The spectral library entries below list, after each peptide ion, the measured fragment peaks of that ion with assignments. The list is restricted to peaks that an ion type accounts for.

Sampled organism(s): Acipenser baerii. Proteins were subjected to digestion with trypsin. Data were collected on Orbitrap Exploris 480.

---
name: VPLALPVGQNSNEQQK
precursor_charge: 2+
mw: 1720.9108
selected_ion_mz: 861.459
MZ: [147.111, 169.133, 183.149, 185.129, 197.128, 211.144, 282.181, 292.202, 310.212, 353.254, 381.249, 395.265, 403.226, 466.338, 494.333, 532.271, 591.386, 646.316, 690.456, 733.347, 830.365, 847.389, 975.451, 1015.444, 1032.470, 1131.539, 1211.566, 1228.590, 1324.644, 1341.675, 1412.712, 1525.795, 1622.854]
int: [1, 7, 5, 2, 9, 7, 27, 1, 6, 8, 25, 18, 1, 12, 10, 1, 1, 2, 1, 4, 1, 5, 2, 3, 17, 5, 13, 100, 1, 13, 6, 3, 3]
ann: ["y1+", "a2+", "int. PL-CO", "int. LA", "b2+", "int. PL", "int. PLA", "b3-H2O+", "b3+", "a4+", "b4+", "int. PLAL", "y3+", "a5+", "b5+", "y4+", "b6+", "y5+", "b7+", "y6+", "y7-NH3+", "y7+", "y8+", "y9-NH3+", "y9+", "y10+", "y11-NH3+", "y11+", "y12-NH3+", "y12+", "y13+", "y14+", "y15+"]
Confidence: very high